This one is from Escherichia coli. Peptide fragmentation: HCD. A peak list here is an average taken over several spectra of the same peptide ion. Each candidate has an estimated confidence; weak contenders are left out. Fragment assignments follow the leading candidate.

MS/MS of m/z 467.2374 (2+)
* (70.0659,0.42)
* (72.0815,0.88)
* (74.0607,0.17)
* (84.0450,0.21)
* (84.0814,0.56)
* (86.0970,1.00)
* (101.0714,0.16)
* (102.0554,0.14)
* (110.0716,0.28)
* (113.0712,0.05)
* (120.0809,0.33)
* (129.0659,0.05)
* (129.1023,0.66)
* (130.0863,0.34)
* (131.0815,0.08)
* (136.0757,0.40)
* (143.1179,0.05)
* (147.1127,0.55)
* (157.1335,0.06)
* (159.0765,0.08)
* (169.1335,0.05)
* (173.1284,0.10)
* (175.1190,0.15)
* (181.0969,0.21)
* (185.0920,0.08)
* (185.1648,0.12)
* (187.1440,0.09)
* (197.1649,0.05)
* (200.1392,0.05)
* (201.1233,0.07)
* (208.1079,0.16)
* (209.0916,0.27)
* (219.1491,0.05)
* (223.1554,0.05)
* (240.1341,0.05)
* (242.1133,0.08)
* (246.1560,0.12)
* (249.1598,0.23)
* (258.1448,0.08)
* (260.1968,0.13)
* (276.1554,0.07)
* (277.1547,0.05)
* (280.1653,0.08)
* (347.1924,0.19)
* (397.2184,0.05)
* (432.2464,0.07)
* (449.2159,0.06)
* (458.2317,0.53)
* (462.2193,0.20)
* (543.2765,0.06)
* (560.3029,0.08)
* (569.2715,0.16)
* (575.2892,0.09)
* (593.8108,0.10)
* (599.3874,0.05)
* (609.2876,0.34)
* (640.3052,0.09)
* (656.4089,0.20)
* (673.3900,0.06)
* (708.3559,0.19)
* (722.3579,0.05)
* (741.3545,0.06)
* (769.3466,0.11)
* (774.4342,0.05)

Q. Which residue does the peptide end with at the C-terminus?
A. K, lysine.

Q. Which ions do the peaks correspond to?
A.
147.1127	y1 +K
276.1554	y2 +E
347.1924	y3 +A
462.2193	y4 +D
609.2876	y5 +F
708.3559	y6 +V
129.1023	y1-H2O
130.0863	y1-NH3
258.1448	y2-H2O
208.1079	b2-H2O
209.0916	b2-NH3
569.2715	b5-H2O
640.3052	b6-H2O
769.3466	b7-H2O
101.0714	a1
458.2317	precursor-H2O 2+
70.0659	P immonium
72.0815	V immonium
84.0450	E-H2O immonium
84.0814	K-NH3 immonium
102.0554	E immonium
120.0809	F immonium

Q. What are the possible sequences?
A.
  QPVFDAEK (0.99)